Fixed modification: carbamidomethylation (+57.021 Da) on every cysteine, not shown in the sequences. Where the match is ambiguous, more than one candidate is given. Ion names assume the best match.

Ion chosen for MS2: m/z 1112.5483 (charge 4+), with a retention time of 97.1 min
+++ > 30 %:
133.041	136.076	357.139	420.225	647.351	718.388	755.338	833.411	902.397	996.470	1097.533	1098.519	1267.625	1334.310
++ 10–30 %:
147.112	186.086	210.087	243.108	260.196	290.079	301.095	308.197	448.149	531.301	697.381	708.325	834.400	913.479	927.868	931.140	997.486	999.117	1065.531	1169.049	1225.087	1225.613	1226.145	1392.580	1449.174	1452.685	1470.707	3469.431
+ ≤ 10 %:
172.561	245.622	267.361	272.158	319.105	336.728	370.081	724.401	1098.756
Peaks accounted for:
* 147.112 = y1
* 260.196 = y2
* 420.225 = y3
* 647.351 = y6
* 718.388 = y7
* 833.411 = y8
* 996.470 = y9
* 1097.533 = y10
* 1267.625 = y12
* 1452.685 = y14
* 1470.707 = y27^2
* 319.105 = b3
* 448.149 = b4
* 755.338 = b7
* 902.397 = b8
* 301.095 = b3-H2O
* 997.486 = b9-H2O
* 186.086 = internal-GQ
* 243.108 = internal-GQG
* 272.158 = internal-GIT
* 290.079 = internal-CE
* 308.197 = internal-PPI
* 133.041 = imm. C(cam)
* 136.076 = imm. Y
Match: ASCEPPIFLELSYYGTCAEERPIVLVGQGITYDAGGLCLK
Reliability: 90%
Mods: only the fixed ones
Monoisotopic mass: 4446.1586 Da
Cleavages seen: 15 of 39
Measured neutral mass: 4446.164 Da

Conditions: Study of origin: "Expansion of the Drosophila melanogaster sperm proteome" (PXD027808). Organism(s): Drosophila melanogaster. Sample conditions: strain: w1118; material: sperm from seminal vesicles; time: 7 days old; medium: cornmeal medium. Protease: trypsin. MS instrument: Q Exactive.